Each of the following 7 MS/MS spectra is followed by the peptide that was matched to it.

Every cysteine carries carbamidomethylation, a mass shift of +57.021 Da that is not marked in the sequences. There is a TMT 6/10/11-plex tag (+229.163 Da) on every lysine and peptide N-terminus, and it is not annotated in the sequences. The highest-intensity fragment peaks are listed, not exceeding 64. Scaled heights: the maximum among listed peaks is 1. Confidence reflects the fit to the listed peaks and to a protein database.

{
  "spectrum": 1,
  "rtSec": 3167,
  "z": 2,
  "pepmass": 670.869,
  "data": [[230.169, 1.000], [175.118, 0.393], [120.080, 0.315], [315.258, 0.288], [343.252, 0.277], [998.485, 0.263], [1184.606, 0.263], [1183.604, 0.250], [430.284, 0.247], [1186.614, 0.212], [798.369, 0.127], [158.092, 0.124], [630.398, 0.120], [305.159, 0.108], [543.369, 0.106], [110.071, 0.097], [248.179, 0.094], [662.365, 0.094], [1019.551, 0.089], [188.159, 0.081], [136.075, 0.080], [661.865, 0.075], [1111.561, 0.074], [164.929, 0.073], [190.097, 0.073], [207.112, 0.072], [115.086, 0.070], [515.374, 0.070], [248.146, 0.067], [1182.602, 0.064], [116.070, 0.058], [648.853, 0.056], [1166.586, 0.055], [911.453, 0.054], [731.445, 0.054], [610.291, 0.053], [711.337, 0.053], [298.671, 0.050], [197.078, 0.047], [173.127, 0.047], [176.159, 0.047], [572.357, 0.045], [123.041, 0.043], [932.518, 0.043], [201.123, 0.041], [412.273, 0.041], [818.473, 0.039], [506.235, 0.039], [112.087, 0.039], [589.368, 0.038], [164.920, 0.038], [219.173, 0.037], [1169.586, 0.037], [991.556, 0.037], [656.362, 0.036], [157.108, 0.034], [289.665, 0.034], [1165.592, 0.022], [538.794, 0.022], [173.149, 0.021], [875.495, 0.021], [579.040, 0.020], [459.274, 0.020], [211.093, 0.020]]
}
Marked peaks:
- y1 +R, 175.12
- y6, 610.29
- y7 +T, 711.34
- y8 +S, 798.37
- y9 +I, 911.45
- y10 +S, 998.49
- b1 +I, 343.25
- b2 +S, 430.28
- b3 +I, 543.37
- b4 +S, 630.40
- b5 +T, 731.45
- b6 +S, 818.47
- b7 +G, 875.50
- b8 +G, 932.52
- b9 +S, 1019.55
- y1-H2O, 157.11
- y1-NH3, 158.09
- y2-NH3, 305.16
- y5-NH3, 506.24
- b2-H2O, 412.27
- a1, 315.26
- a3, 515.37
- a9, 991.56
- prec-H2O²⁺, 661.87
- internal SI-CO, 173.13
- internal SI, 201.12
- Imm-R-NH3, 112.09
- Imm-F, 120.08
- intact tag, 230.17
- prec-H2O²⁺ iso1, 662.37
Sequence: ISISTSGGSFR
Probability: 0.99
Competing matches: none
Source protein: Keratin, type II cytoskeletal 5 (KRT5, P13647)
Residues: 74-84
Protein's organism: Homo sapiens
Neutral mass: 1339.723 Da

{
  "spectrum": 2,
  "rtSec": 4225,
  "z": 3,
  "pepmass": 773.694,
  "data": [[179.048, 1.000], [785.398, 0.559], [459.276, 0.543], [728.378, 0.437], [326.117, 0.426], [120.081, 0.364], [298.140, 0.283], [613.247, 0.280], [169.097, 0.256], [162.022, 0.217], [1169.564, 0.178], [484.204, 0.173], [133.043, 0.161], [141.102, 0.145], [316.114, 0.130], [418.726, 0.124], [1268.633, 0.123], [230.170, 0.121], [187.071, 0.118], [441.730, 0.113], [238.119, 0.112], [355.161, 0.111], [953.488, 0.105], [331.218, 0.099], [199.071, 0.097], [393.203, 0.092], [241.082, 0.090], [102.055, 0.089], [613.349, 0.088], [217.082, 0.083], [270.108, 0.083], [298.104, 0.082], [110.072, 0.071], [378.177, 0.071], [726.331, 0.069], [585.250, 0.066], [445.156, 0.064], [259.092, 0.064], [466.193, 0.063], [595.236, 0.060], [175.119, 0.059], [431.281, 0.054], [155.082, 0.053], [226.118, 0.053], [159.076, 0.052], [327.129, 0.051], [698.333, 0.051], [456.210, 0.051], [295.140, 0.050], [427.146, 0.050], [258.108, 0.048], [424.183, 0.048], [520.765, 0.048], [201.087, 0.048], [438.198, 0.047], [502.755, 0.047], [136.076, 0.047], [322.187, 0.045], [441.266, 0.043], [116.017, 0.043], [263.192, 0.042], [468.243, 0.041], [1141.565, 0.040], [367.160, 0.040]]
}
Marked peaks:
- y1 +C, 179.05
- y2 +F, 326.12
- b1 +T, 331.22
- b2 +Q, 459.28
- b4 +PG, 613.35
- b5 +D, 728.38
- b6 +G, 785.40
- b8 +PA, 953.49
- b10 +SE, 1169.56
- b11 +V, 1268.63
- b2-H2O, 441.27
- a2, 431.28
- a10, 1141.57
- internal PA-CO, 141.10
- internal PG, 155.08
- internal AS, 159.08
- internal PA, 169.10
- internal EG, 187.07
- internal SE-H2O, 199.07
- internal AE, 201.09
- internal SE, 217.08
- internal QP, 226.12
- internal EE-H2O, 241.08
- internal AEG, 258.11
- internal EE, 259.09
- internal PGD, 270.11
- internal EGE-H2O, 298.10
- internal PAE, 298.14
- internal EGE, 316.11
- internal PGDG, 327.13
- internal PAEG, 355.16
- internal PGDGP, 424.18
- internal EGEE, 445.16
- internal PAEGE, 484.20
- internal PAEGEE, 613.25
- Imm-E, 102.06
- Imm-F, 120.08
- Imm-C(cam), 133.04
- intact tag, 230.17
Sequence: TQPGDGPASEVPAEGEEIFC
Probability: 0.99
Competing matches: none
Source protein: A-kinase anchor protein 13 (Akap13, E9Q394)
Residues: 2757-2776
Protein's organism: Mus musculus
Neutral mass: 2318.060 Da

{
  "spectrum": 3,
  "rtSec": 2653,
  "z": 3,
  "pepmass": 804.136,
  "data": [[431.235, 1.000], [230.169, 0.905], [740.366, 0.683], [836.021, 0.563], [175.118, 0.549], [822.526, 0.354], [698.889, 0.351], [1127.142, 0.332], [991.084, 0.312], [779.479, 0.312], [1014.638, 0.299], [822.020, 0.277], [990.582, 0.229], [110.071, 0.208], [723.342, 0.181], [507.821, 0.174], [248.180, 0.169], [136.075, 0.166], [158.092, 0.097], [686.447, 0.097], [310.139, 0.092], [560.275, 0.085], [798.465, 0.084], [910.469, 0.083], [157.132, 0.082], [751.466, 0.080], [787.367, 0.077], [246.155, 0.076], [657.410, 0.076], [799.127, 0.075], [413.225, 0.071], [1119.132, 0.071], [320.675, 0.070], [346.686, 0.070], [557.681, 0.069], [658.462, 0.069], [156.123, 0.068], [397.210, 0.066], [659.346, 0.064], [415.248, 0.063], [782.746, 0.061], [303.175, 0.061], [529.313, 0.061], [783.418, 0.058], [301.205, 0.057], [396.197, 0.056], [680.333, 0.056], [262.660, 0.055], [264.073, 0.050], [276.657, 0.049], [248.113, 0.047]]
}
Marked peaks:
- y1 +R, 175.12
- y2 +Q, 303.18
- y3 +Q, 431.24
- y6 +PPD, 740.37
- y8 +GI, 910.47
- y10²⁺ +KE, 698.89
- b1 +A, 301.21
- b2 +K, 658.46
- b5 +IQD, 1014.64
- b5²⁺, 507.82
- b6²⁺ +K, 686.45
- b8²⁺ +EG, 779.48
- b9²⁺ +I, 836.02
- b12²⁺ +PPD, 990.58
- y1-NH3, 158.09
- y3-H2O, 413.23
- y6-NH3, 723.34
- prec-NH3³⁺, 798.47
- internal PPD, 310.14
- internal KEGI, 657.41
- intact tag, 230.17
- b12²⁺ iso1, 991.08
Sequence: AKIQDKEGIPPDQQR
Probability: 0.99
Competing matches: none
Neutral mass: 2409.386 Da

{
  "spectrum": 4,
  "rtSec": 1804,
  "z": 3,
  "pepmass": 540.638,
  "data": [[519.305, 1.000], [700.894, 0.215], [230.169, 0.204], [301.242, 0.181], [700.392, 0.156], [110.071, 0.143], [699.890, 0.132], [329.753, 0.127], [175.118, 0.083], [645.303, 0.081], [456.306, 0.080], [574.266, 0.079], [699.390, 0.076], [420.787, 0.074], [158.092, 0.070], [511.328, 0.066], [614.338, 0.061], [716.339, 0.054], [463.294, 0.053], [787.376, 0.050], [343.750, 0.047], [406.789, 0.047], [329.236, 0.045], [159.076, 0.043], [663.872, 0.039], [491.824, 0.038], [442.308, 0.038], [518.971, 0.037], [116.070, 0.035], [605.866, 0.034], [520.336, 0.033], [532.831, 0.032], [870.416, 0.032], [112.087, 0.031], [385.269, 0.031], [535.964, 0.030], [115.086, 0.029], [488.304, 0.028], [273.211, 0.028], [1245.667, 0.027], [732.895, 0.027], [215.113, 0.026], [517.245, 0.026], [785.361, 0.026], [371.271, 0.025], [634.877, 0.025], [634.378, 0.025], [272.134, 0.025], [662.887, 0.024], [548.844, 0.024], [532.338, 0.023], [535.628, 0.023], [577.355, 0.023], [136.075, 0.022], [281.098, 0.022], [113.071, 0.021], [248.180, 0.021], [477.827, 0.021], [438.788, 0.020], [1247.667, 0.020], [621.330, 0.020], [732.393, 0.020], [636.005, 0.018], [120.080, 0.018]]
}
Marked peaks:
- y1 +R, 175.12
- y7, 517.25
- y8 +G, 574.27
- y9 +A, 645.30
- y10 +A, 716.34
- y11 +A, 787.38
- b1 +V, 329.24
- b2²⁺ +K, 343.75
- b5²⁺ +M(+15.99)AA, 488.30
- y1-NH3, 158.09
- y2-NH3, 215.11
- y3-NH3, 272.13
- y12-CH4SO, 870.42
- a1, 301.24
- prec-CH4SO³⁺, 519.31
- Imm-R-NH3, 112.09
- intact tag, 230.17
Sequence: VKM(+15.99)AAAGGGGGGGR
Probability: 0.99
Competing matches: none
Source protein: Heterogeneous nuclear ribonucleoprotein L (Hnrnpl, Q8R081)
Residues: 33-46
Protein's organism: Mus musculus
Neutral mass: 1618.892 Da

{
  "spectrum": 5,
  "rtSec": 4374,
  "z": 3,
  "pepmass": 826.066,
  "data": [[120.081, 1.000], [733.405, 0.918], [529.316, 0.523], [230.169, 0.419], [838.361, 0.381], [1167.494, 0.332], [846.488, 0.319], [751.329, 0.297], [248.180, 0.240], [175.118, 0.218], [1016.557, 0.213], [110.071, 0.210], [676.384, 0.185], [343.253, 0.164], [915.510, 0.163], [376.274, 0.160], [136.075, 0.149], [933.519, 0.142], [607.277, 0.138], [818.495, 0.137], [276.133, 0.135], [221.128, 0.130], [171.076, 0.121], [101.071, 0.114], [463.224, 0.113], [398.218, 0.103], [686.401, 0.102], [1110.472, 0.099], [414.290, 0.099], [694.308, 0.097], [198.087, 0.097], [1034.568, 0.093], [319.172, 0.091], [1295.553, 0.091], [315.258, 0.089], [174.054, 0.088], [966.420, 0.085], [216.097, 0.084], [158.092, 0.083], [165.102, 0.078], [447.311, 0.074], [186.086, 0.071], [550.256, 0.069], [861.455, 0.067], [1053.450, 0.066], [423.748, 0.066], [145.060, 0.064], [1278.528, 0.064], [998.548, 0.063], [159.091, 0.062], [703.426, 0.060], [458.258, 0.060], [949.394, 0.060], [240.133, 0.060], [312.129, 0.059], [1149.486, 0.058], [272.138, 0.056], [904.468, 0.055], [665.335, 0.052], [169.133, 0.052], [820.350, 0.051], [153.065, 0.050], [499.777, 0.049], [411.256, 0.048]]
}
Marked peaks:
- y1 +R, 175.12
- y3 +GS, 319.17
- y5 +GS, 463.22
- y6 +S, 550.26
- y7 +G, 607.28
- y8 +S, 694.31
- y9 +G, 751.33
- y10 +S, 838.36
- y11 +Q, 966.42
- y12 +S, 1053.45
- y13 +G, 1110.47
- y14 +G, 1167.49
- y15 +Q, 1295.55
- b1 +L, 343.25
- b2 +A, 414.29
- b3 +D, 529.32
- b4 +F, 676.38
- b5 +G, 733.41
- b6 +L, 846.49
- b7 +S, 933.52
- b8 +T, 1034.57
- y1-NH3, 158.09
- y10-H2O, 820.35
- y11-NH3, 949.39
- y14-H2O, 1149.49
- y15-NH3, 1278.53
- b7-H2O, 915.51
- b8-H2O, 1016.56
- a1, 315.26
- a6, 818.50
- internal GS, 145.06
- internal QG, 186.09
- internal SQ-H2O, 198.09
- internal SQ, 216.10
- internal FQ, 276.13
- Imm-Q, 101.07
- Imm-F, 120.08
- intact tag, 230.17
Sequence: LADFGLSTFQGGSQSGSGSGSGSR
Probability: 0.99
Competing matches: none
Source protein: Receptor-interacting serine/threonine-protein kinase 3 (Ripk3, Q9QZL0)
Residues: 159-182
Protein's organism: Mus musculus
Neutral mass: 2475.176 Da

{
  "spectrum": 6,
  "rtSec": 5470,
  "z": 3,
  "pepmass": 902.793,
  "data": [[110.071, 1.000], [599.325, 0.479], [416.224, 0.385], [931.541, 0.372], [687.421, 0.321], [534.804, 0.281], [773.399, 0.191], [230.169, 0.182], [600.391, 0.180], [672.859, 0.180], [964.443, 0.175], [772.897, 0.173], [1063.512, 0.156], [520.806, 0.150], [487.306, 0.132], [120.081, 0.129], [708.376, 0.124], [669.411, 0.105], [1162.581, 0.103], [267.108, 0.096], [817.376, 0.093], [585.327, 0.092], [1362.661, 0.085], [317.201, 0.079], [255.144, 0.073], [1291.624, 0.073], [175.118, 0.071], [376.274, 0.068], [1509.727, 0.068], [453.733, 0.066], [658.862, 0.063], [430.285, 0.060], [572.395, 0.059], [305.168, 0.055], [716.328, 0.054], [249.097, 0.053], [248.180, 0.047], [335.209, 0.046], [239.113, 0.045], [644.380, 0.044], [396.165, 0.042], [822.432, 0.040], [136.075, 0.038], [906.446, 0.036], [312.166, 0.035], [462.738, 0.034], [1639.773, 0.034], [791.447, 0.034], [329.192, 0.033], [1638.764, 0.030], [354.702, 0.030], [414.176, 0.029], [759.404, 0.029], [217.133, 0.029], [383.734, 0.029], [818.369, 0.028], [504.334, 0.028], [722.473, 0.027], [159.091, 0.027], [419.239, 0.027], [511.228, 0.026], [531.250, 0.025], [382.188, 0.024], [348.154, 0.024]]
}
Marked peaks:
- y1 +R, 175.12
- y3 +GP, 329.19
- y4 +S, 416.22
- y5 +D, 531.25
- y7 +AN, 716.33
- y8 +T, 817.38
- y9 +F, 964.44
- y10 +V, 1063.51
- y11 +V, 1162.58
- y12 +E, 1291.62
- y13 +A, 1362.66
- y14 +F, 1509.73
- y15 +E, 1638.76
- b1 +S, 317.20
- b2 +L, 430.29
- b3 +G, 487.31
- b4 +I, 600.39
- b5 +S, 687.42
- b7 +PF, 931.54
- b8²⁺ +H, 534.80
- b9²⁺ +E, 599.33
- b10²⁺ +F, 672.86
- b11²⁺ +A, 708.38
- b12²⁺ +E, 772.90
- b13²⁺ +V, 822.43
- y2-NH3, 255.14
- y3-NH3, 312.17
- b5-H2O, 669.41
- a4, 572.40
- internal HE-CO, 239.11
- internal HE-H2O, 249.10
- internal HE, 267.11
- internal EFA, 348.15
- internal PFH, 382.19
- internal FHE-H2O, 396.17
- internal FHE, 414.18
- internal PFHE, 511.23
- Imm-H, 110.07
- Imm-F, 120.08
- intact tag, 230.17
- b12²⁺ iso1, 773.40
- y15 iso1, 1639.77
Sequence: SLGISPFHEFAEVVFTANDSGPR
Probability: 0.99
Competing matches: none
Source protein: Transthyretin (TTR, O46375)
Residues: 101-123
Protein's organism: Bos taurus
Neutral mass: 2705.357 Da

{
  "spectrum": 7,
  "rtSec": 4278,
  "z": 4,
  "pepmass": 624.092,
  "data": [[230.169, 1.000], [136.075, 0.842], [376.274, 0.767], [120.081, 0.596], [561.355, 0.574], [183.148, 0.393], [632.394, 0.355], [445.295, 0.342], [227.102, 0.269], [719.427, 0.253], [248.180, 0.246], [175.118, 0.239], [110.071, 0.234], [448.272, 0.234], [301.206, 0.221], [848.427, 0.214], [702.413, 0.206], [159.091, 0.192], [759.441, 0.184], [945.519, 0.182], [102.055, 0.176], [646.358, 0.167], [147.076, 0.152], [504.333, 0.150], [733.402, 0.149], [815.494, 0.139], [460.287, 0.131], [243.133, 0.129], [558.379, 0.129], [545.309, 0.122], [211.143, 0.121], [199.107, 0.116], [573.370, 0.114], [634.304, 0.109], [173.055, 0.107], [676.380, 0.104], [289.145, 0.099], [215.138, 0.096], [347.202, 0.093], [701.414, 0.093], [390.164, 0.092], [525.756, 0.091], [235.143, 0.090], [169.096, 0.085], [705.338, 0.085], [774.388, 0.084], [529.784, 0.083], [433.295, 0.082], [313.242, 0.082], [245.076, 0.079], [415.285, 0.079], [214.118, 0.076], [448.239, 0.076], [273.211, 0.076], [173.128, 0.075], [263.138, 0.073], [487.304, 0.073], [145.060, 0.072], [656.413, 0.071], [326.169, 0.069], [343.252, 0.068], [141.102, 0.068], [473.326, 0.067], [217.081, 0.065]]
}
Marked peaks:
- y1 +R, 175.12
- y3 +AT, 347.20
- y4 +L, 460.29
- y5 +I, 573.37
- y6 +E, 702.41
- y7 +I, 815.49
- b1 +A, 301.21
- b2 +M(+15.99), 448.24
- b4 +EG, 634.30
- b5 +A, 705.34
- b11-H2O²⁺, 774.39
- a1, 273.21
- Imm-E, 102.06
- intact tag, 230.17
Sequence: AM(+15.99)EGAGTDEKTLIEILATR
Probability: 0.90
Competing matches: none
Neutral mass: 2492.339 Da

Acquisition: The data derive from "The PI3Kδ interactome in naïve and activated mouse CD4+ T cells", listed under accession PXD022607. Sample source (organism): Mus musculus. Streptavidin pull-down of p110δ-AviTag or control from lysates; in-gel trypsin digestion; TMT10plex labelling; high-pH reversed-phase fractionation; nLC-MS/MS on Q Exactive Plus with HCD. Experimental condition: material: CD4+ T cell blasts; extract: streptavidin affinity purification; mixed: p110δ-AviTag vs control pull-down, unstimulated vs TCR-stimulated. Digestion of the proteins employed trypsin. Which instrument and fragmentation? Q Exactive Plus and HCD.